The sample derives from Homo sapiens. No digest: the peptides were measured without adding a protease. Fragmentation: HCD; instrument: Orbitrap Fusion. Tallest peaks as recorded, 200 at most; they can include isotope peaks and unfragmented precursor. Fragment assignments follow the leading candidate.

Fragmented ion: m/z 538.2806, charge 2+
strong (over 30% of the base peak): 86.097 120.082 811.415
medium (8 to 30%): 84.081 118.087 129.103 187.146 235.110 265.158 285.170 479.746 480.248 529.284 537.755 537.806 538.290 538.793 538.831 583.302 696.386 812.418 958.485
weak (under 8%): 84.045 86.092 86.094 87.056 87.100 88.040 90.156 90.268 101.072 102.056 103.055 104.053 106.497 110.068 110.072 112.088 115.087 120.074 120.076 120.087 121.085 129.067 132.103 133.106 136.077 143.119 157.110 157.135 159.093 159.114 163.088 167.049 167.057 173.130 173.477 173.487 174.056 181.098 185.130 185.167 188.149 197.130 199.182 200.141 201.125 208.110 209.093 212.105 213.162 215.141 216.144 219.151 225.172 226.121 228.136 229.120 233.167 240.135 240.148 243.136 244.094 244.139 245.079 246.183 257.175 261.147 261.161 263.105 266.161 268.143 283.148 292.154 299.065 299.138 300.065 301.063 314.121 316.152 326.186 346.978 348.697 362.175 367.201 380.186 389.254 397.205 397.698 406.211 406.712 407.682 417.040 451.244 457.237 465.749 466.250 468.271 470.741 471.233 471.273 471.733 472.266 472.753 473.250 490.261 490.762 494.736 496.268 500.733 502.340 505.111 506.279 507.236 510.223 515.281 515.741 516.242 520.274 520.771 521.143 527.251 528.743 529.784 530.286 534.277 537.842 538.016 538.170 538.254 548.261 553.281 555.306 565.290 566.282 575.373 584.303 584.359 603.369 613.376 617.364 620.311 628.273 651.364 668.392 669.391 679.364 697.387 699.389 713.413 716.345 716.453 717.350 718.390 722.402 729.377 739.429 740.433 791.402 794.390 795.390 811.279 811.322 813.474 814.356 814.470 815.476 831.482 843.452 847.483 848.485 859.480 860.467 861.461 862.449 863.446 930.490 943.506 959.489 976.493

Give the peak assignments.
84.045  imm. Q-NH3
86.097  imm. L/I
87.056  imm. N
87.100  imm. L/I isotope
88.040  imm. D
101.072  imm. Q
112.088  imm. R-NH3
118.087  y1+
120.082  imm. F
121.085  imm. F isotope
173.130  int. SL-CO
201.125  int. SL
212.105  int. PN
226.121  int. QP
229.120  int. LD
235.110  int. DF-CO
257.175  a2+
263.105  int. DF
265.158  y2+
266.161  y2+ isotope
268.143  b2-NH3+
283.148  b5-H2O++
285.170  b2+
292.154  b5++
299.138  int. PNS
316.152  int. SLD
348.697  b6++
362.175  y3-H2O+
380.186  y3+
397.205  b7-H2O++
397.698  b7-NH3++
406.211  b7++
406.712  b7++ isotope
468.271  a4+
470.741  b8-H2O++
471.233  b8-NH3++
471.733  b8-NH3++ isotope
479.746  b8++
480.248  b8++ isotope
496.268  b4+
527.251  int. PNSLD
529.284  precursor-H2O++
529.784  precursor-H2O++ isotope
530.286  precursor-H2O++ 2nd isotope
538.290  precursor++
538.793  precursor++ isotope
555.306  a5+
565.290  b5-H2O+
583.302  b5+
584.303  b5+ isotope
668.392  a6+
669.391  a6+ isotope
679.364  b6-NH3+
696.386  b6+
697.387  b6+ isotope
791.402  y7+
794.390  b7-NH3+
795.390  b7-NH3+ isotope
811.415  b7+
812.418  b7+ isotope
930.490  a8+
958.485  b8+
959.489  b8+ isotope

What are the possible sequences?
RQPNSLDFV (prob. 99%)

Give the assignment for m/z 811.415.
The ion b7+ gives the peak at m/z 811.415; it corresponds to the first 7 residues (RQPNSLD), charge 1+.